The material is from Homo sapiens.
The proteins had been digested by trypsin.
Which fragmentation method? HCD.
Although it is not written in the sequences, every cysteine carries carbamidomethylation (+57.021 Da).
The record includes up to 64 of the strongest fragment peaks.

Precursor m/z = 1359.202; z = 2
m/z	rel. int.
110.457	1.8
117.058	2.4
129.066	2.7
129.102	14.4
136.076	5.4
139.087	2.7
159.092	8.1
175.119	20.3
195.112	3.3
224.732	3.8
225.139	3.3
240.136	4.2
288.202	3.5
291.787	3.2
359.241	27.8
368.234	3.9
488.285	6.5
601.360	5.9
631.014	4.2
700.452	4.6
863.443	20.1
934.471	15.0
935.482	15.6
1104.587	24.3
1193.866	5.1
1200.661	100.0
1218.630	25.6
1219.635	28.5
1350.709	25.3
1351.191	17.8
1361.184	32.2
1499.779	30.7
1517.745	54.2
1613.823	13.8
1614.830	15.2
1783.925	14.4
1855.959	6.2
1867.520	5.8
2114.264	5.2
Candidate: KKEQWYAGINPSDGINSEVLEAIR, probability 0.90
Mods: none
Monoisotopic mass: 2716.3820 Da
Matched intensity: 75%
Source protein: Mitotic interactor and substrate of PLK1 (MISP, Q8IVT2)
Location: 633-656
Peak labels: y(1) 175.119, y(2) 288.202, y(3) 359.241, y(4) 488.285, y(5) 601.360, y(11) 1200.661, y(14) 1499.779, y(15) 1613.823, y(17) 1783.925, b(6) 863.443, b(7) 934.471, b(9) 1104.587, b(10) 1218.630, b(13) 1517.745, b(3)-H2O 368.234, internal-AG 129.066, Imm-Y 136.076, Imm-W 159.092, b(7) M+1 935.482, b(10) M+1 1219.635, y(15) M+1 1614.830